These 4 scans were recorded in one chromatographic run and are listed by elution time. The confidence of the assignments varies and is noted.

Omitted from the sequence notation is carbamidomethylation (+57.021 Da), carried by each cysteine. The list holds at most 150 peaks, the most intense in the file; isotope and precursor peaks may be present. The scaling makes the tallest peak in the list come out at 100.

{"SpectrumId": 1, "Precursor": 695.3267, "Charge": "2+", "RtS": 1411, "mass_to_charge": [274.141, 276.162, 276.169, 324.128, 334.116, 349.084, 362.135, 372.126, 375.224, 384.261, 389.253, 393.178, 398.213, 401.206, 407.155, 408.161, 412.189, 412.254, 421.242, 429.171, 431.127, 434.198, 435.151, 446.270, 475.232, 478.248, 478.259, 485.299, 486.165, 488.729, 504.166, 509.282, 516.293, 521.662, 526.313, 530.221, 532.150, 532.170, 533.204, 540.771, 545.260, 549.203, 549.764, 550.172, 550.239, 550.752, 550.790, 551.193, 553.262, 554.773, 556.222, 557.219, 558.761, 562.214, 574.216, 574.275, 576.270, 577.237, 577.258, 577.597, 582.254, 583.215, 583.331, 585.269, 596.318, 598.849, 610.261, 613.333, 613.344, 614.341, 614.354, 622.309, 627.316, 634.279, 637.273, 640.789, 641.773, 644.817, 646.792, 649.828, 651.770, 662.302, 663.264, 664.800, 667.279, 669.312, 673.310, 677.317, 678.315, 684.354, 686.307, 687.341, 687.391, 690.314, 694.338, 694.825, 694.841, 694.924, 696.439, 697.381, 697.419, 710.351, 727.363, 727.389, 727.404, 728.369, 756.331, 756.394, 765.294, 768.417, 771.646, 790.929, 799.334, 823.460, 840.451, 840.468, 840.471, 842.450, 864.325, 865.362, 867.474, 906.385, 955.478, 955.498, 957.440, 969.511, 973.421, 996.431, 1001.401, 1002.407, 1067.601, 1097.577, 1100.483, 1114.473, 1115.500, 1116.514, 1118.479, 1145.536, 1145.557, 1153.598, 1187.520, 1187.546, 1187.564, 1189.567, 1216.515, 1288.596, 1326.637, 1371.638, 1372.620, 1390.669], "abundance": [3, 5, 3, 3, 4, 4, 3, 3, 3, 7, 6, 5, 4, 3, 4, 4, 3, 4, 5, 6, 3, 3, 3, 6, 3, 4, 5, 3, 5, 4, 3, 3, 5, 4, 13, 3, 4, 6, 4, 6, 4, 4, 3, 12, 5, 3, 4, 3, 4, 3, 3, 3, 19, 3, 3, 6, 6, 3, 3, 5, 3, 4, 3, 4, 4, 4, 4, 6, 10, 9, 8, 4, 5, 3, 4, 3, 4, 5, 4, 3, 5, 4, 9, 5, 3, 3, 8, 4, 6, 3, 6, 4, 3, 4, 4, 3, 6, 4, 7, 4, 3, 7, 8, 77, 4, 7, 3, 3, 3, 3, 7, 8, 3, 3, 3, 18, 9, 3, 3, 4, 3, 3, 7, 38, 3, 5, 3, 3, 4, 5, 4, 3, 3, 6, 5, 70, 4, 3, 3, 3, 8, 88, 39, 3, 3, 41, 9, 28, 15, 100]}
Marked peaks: no assignments
Likeliest peptide: unidentified

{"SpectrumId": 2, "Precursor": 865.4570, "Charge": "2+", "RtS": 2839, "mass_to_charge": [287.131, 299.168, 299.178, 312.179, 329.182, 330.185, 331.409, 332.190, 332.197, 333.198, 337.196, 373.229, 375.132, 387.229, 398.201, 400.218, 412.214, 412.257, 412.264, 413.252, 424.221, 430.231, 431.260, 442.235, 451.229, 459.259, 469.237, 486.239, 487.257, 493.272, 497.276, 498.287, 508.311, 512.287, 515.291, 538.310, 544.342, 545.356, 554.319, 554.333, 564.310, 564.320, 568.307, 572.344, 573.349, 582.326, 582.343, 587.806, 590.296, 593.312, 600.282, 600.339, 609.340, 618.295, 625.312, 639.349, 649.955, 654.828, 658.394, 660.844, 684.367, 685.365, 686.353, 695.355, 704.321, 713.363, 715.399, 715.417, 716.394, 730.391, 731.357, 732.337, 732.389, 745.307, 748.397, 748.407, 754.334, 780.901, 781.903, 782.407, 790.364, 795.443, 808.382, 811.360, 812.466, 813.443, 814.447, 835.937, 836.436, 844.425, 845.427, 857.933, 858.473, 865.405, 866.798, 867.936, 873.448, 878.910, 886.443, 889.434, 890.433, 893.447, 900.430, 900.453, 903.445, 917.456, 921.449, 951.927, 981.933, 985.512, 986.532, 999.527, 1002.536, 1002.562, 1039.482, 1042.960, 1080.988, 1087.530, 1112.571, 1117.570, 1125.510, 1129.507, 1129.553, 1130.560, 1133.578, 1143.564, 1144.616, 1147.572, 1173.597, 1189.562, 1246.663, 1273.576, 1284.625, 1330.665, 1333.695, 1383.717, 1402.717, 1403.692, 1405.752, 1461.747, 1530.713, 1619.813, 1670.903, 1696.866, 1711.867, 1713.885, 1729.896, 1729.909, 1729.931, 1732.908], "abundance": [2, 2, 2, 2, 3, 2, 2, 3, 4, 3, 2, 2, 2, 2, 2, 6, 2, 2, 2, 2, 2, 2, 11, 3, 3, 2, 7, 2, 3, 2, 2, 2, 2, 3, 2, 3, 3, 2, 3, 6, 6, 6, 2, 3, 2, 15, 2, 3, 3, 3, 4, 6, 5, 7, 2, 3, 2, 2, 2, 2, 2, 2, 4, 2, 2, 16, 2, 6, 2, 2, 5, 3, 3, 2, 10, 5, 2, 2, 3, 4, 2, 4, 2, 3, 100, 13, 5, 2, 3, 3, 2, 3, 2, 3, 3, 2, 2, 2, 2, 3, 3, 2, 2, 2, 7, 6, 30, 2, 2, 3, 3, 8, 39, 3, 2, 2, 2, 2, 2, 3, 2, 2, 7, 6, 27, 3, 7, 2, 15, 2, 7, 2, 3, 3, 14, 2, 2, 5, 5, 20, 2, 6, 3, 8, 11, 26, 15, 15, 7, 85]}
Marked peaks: [(332.190, "y3"), (431.260, "y4"), (544.342, "y5"), (716.394, "y7"), (813.443, "y8"), (999.527, "y9"), (1330.665, "y12"), (329.182, "b4"), (400.218, "b5"), (487.257, "b6"), (600.339, "b7"), (917.456, "b9"), (413.252, "y4-H2O"), (1383.717, "y13-H2O"), (469.237, "b6-H2O"), (582.326, "b7-H2O"), (713.363, "b8-H2O"), (1729.896, "precursor"), (814.447, "y8 M+1")]
Likeliest peptide: LGTGASLMWPGN[Deamidated]IVQGK (prob. 0.60) or LGTGASLMWPGNIVQGK as its M+1 isotope (prob. 0.15) or none of these (prob. 0.25)
The 1 Da shift has two readings: isotope or deamidation.

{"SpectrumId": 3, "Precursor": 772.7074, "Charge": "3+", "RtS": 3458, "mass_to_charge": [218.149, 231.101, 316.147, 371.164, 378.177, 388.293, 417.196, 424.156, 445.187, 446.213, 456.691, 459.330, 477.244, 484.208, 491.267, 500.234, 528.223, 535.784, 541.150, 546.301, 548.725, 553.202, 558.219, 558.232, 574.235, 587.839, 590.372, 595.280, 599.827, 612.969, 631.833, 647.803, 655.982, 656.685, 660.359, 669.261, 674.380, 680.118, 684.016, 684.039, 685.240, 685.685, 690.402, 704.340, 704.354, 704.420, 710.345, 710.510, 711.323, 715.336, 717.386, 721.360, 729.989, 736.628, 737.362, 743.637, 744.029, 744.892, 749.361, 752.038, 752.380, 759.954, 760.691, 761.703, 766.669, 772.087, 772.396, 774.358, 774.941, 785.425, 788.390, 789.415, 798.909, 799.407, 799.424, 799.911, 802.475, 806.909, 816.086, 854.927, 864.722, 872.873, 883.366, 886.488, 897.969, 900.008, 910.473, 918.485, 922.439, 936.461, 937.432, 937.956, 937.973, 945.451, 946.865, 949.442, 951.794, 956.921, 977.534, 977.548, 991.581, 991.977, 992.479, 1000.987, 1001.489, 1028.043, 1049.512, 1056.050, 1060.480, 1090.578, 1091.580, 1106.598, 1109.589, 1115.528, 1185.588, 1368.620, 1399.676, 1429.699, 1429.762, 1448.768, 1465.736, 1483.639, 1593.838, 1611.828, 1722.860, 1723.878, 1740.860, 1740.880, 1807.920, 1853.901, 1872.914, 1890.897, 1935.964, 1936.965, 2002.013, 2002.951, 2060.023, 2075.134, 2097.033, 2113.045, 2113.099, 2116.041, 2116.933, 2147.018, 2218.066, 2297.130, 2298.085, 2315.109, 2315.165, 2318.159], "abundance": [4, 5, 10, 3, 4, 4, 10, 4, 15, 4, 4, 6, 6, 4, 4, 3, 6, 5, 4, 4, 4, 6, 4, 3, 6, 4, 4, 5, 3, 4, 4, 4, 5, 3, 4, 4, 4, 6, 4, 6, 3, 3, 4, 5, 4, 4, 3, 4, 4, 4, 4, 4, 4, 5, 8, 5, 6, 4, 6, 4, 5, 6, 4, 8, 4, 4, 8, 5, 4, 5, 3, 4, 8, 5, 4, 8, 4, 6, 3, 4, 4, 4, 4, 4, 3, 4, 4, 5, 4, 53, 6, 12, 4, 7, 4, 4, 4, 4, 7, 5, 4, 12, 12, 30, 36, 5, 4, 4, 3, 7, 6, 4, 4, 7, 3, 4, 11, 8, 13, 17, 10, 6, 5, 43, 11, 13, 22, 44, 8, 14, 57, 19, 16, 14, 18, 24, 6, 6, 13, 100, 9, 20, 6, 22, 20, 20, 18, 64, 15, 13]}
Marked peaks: [(388.293, "y3"), (459.330, "y4"), (977.534, "y8"), (660.359, "y11^2"), (1448.768, "y12"), (1611.828, "y13"), (1740.880, "y14"), (936.461, "y15^2"), (1000.987, "y16^2"), (316.147, "b3"), (445.187, "b4"), (1593.838, "y13-H2O"), (1722.860, "y14-H2O"), (1807.920, "y15-CH4SO"), (1853.901, "y15-H2O"), (1936.965, "y16-CH4SO"), (991.977, "y16-H2O^2"), (2097.033, "y17-NH3"), (558.219, "b5-H2O"), (417.196, "a4"), (424.156, "int(MQ[Deamidated]Y)"), (500.234, "int(LQEE)"), (992.479, "y16-H2O^2 M+1"), (1001.489, "y16^2 M+1"), (1723.878, "y14-H2O M+1")]
Likeliest peptide: SDLEMQ[Deamidated]YETLQEELM[Oxidation]ALKK (prob. 0.75) or SDLEMQYETLQ[Deamidated]EELM[Oxidation]ALKK (prob. 0.10) or none of these (prob. 0.15)
These differ only in where the modification sits.

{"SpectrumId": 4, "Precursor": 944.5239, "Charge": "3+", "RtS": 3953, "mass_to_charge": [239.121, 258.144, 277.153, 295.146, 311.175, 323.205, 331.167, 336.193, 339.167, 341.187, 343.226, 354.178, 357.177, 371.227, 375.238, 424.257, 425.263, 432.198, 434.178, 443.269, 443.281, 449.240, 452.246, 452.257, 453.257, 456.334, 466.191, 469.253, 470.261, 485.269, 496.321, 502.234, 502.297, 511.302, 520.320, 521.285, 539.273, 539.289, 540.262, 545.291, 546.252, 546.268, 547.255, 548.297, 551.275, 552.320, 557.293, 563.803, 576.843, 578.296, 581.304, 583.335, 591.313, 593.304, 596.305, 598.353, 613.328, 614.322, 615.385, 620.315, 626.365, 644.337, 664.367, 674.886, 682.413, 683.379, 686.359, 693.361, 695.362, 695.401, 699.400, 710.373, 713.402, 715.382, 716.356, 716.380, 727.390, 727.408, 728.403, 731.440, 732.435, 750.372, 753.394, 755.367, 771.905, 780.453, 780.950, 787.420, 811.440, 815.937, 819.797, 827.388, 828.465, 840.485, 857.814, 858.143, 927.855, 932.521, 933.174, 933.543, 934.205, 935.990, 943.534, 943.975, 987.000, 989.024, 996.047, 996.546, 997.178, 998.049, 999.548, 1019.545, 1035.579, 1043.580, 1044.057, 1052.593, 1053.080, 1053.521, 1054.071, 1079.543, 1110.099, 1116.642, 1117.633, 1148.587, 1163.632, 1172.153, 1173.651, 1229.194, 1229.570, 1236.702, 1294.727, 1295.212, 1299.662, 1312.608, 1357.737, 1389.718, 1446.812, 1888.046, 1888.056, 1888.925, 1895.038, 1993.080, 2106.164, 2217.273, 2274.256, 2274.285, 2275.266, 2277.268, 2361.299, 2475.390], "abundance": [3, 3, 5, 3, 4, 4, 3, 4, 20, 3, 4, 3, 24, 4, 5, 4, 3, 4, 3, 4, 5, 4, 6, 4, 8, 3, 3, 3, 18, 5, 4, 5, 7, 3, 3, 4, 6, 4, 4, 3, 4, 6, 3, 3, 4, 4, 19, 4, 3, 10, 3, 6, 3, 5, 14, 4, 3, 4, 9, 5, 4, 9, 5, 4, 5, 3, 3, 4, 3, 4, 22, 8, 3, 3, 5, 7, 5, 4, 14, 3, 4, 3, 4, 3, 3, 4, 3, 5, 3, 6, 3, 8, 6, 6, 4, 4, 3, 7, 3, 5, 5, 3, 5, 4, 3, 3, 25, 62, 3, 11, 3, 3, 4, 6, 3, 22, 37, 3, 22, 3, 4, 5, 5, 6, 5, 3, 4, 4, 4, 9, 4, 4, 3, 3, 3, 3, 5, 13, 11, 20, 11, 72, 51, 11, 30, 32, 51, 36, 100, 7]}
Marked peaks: [(731.440, "y6"), (933.543, "y8"), (1163.632, "y10"), (1446.812, "y13"), (780.453, "y14^2"), (996.047, "y18^2"), (1052.593, "y19^2"), (2217.273, "y20"), (2274.285, "y21"), (2361.299, "y22"), (1294.727, "y24^2"), (357.177, "b3"), (470.261, "b4"), (557.293, "b5"), (614.322, "b6"), (727.390, "b7"), (840.485, "b8"), (1043.580, "y19-H2O^2"), (1044.057, "y19-NH3^2"), (1172.153, "y22-H2O^2"), (1229.194, "y23-NH3^2"), (339.167, "b3-H2O"), (452.246, "b4-H2O"), (539.289, "b5-H2O"), (540.262, "b5-NH3"), (596.305, "b6-H2O"), (710.373, "b7-NH3"), (258.144, "int(LSG)"), (780.950, "y14^2 M+1"), (996.546, "y18^2 M+1")]
Likeliest peptide: EINLSGIIPGNYIVAIETTTQTINKK as its M+1 isotope (prob. 0.50) or EINLSGIIPGN[Deamidated]YIVAIETTTQTINKK (prob. 0.40)
The 1 Da shift has two readings: isotope or deamidation.

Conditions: Organism of origin: Chryseobacterium nematophagum. Recorded for this sample: material: culture supernatant (secreted proteins); genotype: wild type; time: overnight culture; extract: TCA precipitation. Proteins were digested with trypsin. The peptides were measured on timsTOF HT.